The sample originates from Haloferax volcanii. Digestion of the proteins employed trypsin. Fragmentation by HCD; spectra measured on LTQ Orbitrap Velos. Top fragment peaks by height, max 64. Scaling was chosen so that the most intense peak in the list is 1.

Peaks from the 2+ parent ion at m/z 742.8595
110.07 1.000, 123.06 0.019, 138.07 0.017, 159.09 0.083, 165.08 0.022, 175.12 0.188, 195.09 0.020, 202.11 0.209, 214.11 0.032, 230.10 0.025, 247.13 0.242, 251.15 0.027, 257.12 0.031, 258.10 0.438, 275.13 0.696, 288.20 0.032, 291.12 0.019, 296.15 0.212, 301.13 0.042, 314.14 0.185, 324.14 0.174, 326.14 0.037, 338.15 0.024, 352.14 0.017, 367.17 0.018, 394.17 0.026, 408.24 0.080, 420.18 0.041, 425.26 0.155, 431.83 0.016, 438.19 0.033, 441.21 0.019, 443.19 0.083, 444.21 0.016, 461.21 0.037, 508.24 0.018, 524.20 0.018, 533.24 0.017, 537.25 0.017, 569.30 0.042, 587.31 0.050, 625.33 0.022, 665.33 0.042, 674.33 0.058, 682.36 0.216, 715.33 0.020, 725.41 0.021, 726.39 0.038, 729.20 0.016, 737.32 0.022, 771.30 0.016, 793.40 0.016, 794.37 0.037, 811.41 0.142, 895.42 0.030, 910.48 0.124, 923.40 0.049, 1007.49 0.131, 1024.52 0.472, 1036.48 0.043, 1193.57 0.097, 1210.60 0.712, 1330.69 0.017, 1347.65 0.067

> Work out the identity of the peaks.
y1 +R (175.12), y2 +L (288.20), y3 +H (425.26), y6 +GAE (682.36), y7 +E (811.41), y8 +V (910.48), y9 +N (1024.52), y10 +W (1210.60), y11 +H (1347.65), y11 2+ (674.33), b2 +HH (275.13), b3 +W (461.21), y3-NH3 (408.24), y6-NH3 (665.33), y7-H2O (793.40), y9-NH3 (1007.49), y10-NH3 (1193.57), b2-H2O (257.12), b3-H2O (443.19), a2 (247.13), internal HL (251.15), internal HW-CO (296.15), internal WN (301.13), internal HW (324.14), internal AEH (338.15), internal HWN (438.19), immonium H (110.07), immonium W (159.09)

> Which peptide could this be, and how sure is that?
1) HHWNVEGAEHLR (confidence 0.99)

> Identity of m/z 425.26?
The signal at m/z 425.26 corresponds to y3, namely the last 3 residues (HLR), charge 1+.

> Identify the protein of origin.
DNA starvation/stationary phase protection protein (FQA18_13125, A0A6C0UPM3), residues 50 to 61 (other genes whose proteins hold it: 1).

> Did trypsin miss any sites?
Count: 0.

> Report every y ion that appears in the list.
y1, y2, y3, y6, y7, y8, y9, y10 and y11.